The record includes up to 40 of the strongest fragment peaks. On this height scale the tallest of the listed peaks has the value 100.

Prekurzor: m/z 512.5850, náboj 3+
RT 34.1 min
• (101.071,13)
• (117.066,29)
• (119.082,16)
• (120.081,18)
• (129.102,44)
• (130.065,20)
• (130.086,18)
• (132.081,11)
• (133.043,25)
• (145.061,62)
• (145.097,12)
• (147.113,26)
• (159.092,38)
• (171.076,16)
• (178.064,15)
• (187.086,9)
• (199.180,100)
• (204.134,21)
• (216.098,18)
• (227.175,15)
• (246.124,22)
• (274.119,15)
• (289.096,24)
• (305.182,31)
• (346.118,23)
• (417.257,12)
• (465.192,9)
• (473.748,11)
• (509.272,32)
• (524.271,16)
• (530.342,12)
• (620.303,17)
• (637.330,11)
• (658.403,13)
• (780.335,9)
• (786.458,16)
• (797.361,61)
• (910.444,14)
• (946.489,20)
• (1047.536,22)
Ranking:
  SGASWTC(+57.02)QQLRNK (99%)
Calculated monoisotopic mass: 1534.7311 Da; Intensity explained: 43%; Cleavages seen: 9 of 12; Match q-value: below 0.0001; Source protein: Large ribosomal subunit protein uL29m (Mrpl47, Q8K2Y7); Location: 83-95; Species: Mus musculus; Measured neutral mass: 1534.733 Da
Annotated peaks:
• (101.071,13) "immonium Q"
• (117.066,29) "a2"
• (119.082,16) "?"
• (120.081,18) "?"
• (129.102,44) "y1-H2O"
• (130.065,20) "?"
• (130.086,18) "y1-NH3"
• (132.081,11) "?"
• (133.043,25) "immonium C(cam)"
• (145.061,62) "b2"
• (145.097,12) "?"
• (147.113,26) "y1"
• (159.092,38) "immonium W"
• (171.076,16) "?"
• (178.064,15) "?"
• (187.086,9) "?"
• (199.180,100) "?"
• (204.134,21) "?"
• (216.098,18) "b3"
• (227.175,15) "?"
• (246.124,22) "?"
• (274.119,15) "?"
• (289.096,24) "?"
• (305.182,31) "?"
• (346.118,23) "?"
• (417.257,12) "y3"
• (465.192,9) "?"
• (473.748,11) "y7++"
• (509.272,32) "?"
• (524.271,16) "y8++"
• (530.342,12) "y4"
• (620.303,17) "?"
• (637.330,11) "?"
• (658.403,13) "y5"
• (780.335,9) "?"
• (786.458,16) "y6"
• (797.361,61) "?"
• (910.444,14) "?"
• (946.489,20) "y7"
• (1047.536,22) "y8"
Another precursor seems to contribute: IIC(+57.02)QGFTGK (2+, m/z 512.27): 204.134 is y2, 227.175 is b2, 305.182 is y3, 509.272 is y5, 637.330 is y6, 797.361 is y7, 910.444 is y8

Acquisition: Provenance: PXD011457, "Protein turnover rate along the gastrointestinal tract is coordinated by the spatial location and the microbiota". Sample species: Mus musculus. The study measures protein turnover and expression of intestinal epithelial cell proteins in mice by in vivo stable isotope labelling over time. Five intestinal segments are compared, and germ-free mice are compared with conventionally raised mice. Sample details: fraction: SAX fraction pH 11. Enzymatic digestion was performed using trypsin. Fragmented by HCD.